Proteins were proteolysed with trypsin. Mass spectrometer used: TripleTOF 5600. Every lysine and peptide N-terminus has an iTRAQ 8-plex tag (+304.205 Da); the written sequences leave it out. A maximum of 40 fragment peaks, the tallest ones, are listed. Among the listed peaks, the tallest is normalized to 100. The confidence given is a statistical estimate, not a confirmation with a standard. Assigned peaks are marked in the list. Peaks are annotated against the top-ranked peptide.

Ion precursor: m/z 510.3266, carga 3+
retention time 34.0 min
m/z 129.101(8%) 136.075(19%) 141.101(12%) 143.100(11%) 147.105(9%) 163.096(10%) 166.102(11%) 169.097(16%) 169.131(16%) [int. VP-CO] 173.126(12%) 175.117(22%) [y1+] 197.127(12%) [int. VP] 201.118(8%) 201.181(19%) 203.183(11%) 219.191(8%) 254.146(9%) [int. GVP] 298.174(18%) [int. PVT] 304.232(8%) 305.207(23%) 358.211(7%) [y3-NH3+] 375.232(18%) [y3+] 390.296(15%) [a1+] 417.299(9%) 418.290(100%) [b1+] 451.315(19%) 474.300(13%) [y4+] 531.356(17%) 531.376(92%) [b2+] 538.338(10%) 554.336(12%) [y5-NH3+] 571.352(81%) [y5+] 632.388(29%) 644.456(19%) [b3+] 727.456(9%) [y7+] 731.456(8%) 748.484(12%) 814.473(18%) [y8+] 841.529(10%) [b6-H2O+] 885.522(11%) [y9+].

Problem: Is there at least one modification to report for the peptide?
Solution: Nope.

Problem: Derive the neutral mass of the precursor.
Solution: 1527.958 Da, obtained as 3 × (m/z − 1.00728).

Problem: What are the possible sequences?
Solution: LLIASGVPVTVR
Confidence: 99%

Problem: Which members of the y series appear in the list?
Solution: y1, y3, y4, y5, y7, y8 and y9.

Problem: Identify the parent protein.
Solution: Radical SAM core domain-containing protein (TEU_02570, A0A097QS74), residues 239 to 250.